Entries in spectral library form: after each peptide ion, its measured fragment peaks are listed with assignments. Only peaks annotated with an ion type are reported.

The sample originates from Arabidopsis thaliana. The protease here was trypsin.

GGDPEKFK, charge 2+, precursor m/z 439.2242
147.1127 5 y1
199.1073 5 int PE-CO
213.0863 4 int DP
227.1027 13 int PE
230.0775 10 b3
276.1722 6 y2-H2O
294.1806 10 y2
315.6826 6 y5-H2O++
324.6890 69 y5++
355.1981 7 int PEK
382.1989 6 y6++
422.2755 12 y3
502.2646 12 int PEKF
551.3184 12 y4
648.3711 100 y5
Confidence in the match: high, 99%

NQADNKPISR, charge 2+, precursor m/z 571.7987
158.0939 2 y1-NH3
175.1197 11 y1
215.1153 3 a2
226.0833 30 b2-NH3
243.1111 36 b2
262.1515 10 y2
297.1208 5 b3-NH3
314.1473 13 b3
358.1742 2 int DNK
429.1738 5 b4
450.7482 10 y8++
455.2613 4 y4-NH3
472.2888 87 y4
506.2713 10 y9-NH3++
514.7810 4 y9++
563.2884 20 precursor-NH3++
600.3828 16 y5
714.4262 37 y6
812.4231 4 y7-NH3
829.4587 59 y7
883.4655 5 y8-NH3
900.4911 100 y8
Confidence in the match: high, 99%

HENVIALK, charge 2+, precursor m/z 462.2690
147.1119 62 y1
186.1227 7 int NV-CO
214.1173 8 int NV
239.1120 14 a2
244.0916 7 int EN
249.0950 10 b2-H2O
260.1955 30 y2
267.1065 49 b2
297.1527 12 b5++
331.2336 31 y3
343.1572 10 int ENV
363.1392 32 b3-H2O
381.1496 30 b3
398.2357 8 int NVIA
444.3170 7 y4
452.2234 30 a4
480.2176 100 b4
593.2993 47 b5
636.3447 10 a6
657.4237 16 y6
664.3367 84 b6
777.4264 11 b7
786.4733 49 y7
Confidence in the match: high, 99%

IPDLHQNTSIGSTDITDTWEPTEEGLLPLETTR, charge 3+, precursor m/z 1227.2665
159.0906 3 immonium W
175.1177 2 y1
213.0860 2 int PD
288.1329 2 int TW
310.1378 2 int EPT-H2O
316.1263 2 int WE
328.1484 2 int EPT
361.1315 2 int GSTD
377.2122 4 y3
457.1919 4 int EPTE
506.2549 2 y4
627.2953 3 int PTEEGL
704.3643 2 b6
716.3899 55 y6
728.3828 15 y13++
740.3589 14 b14++
796.8921 3 b15++
818.4084 2 b7
829.4733 16 y7
838.9136 2 b16-NH3++
904.9351 5 b17++
919.4483 3 b8
946.4506 7 b18-H2O++
955.4517 7 b18++
988.4825 4 b9-H2O
999.5799 16 y9
1006.4886 6 b9
1104.0118 7 b20-H2O++
1113.0125 6 b20++
1119.5721 12 b10
1128.6185 12 y10
1176.5898 4 b11
1257.6650 7 y11
1263.6241 3 b12
1346.6539 2 b13-H2O
1437.7430 4 y13-H2O
1455.7607 100 y13
1479.7008 9 b14
1566.7913 4 y14-H2O
1584.7990 27 y14
1592.7808 9 b15
1693.8196 4 b16
1770.8824 12 y15
1808.8501 7 b17
1871.9088 5 y16
1909.8795 4 b18
1986.9597 5 y17
2095.9734 5 b19
2207.0000 4 b20-H2O
2225.0107 25 b20
Confidence in the match: high, 99%

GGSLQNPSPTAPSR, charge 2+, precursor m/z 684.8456
175.1181 4 y1
185.0909 1 int PS
202.0812 3 b3
242.1485 4 int LQ
243.1084 1 int QN
297.1535 6 b4-H2O
359.2015 13 y3
425.2106 3 b5-H2O
430.2384 3 y4
443.2202 3 b5
540.2403 4 b6-NH3
557.2615 4 b6
628.3391 20 y6
676.3369 1 precursor-NH3++
715.3705 8 y7
794.4075 3 y8-H2O
812.4213 100 y8
909.4418 4 y9-NH3
926.4612 36 y9
1037.4897 5 y10-NH3
1054.5254 12 y10
Confidence in the match: high, 99%